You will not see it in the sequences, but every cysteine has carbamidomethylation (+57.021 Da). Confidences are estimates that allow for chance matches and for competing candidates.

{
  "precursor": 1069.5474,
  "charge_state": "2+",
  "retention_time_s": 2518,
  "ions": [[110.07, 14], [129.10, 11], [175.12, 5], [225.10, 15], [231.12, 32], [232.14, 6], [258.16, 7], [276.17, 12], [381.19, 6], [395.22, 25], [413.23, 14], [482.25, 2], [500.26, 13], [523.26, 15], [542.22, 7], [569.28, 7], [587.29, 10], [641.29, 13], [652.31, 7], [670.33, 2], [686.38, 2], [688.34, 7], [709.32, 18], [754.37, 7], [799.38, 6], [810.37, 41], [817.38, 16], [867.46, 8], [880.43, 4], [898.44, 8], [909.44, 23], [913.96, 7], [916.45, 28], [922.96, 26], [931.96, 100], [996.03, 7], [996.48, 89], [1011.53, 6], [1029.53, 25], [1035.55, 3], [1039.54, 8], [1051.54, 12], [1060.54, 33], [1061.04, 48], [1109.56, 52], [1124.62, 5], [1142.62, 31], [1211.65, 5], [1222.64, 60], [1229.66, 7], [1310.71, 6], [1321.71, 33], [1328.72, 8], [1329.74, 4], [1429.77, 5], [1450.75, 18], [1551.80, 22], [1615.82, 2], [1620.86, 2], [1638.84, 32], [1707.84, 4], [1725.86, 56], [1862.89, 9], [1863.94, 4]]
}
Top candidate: FKHSSTEVLLSVTGEQYGR (prob. 0.99)
Chemical formula: C94H148N26O31
Precursor error: -0.1 ppm
From protein: Stromal cell-derived factor 2 (SDF2, Q99470)
Residues: 150-168
Taxon: Homo sapiens
Measured neutral mass: 2137.080 Da
Ions assigned:
- imm(H), 110.07
- y1, 175.12
- int(HS), 225.10
- y2, 232.14
- b2-H2O, 258.16
- b2, 276.17
- b3-H2O, 395.22
- b3, 413.23
- b4-H2O, 482.25
- b4, 500.26
- y4, 523.26
- b5-H2O, 569.28
- b5, 587.29
- y5, 652.31
- b6-H2O, 670.33
- b6, 688.34
- y6, 709.32
- b7-H2O, 799.38
- y7, 810.37
- b7, 817.38
- b8-H2O, 898.44
- y8, 909.44
- b8, 916.45
- y17-H2O^2+, 922.96
- y17^2+, 931.96
- y18^2+, 996.03
- y9, 996.48
- b9-H2O, 1011.53
- b9, 1029.53
- p-H2O^2+, 1060.54
- p-NH3^2+, 1061.04
- y10, 1109.56
- b10-H2O, 1124.62
- b10, 1142.62
- b11-H2O, 1211.65
- y11, 1222.64
- b11, 1229.66
- b12-H2O, 1310.71
- y12, 1321.71
- b12, 1328.72
- b13, 1429.77
- y13, 1450.75
- y14, 1551.80
- b15, 1615.82
- y15, 1638.84
- y16-H2O, 1707.84
- y16, 1725.86

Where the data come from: Sample: Homo sapiens. Protease for the digest: trypsin. The technique used to fragment the peptides was HCD.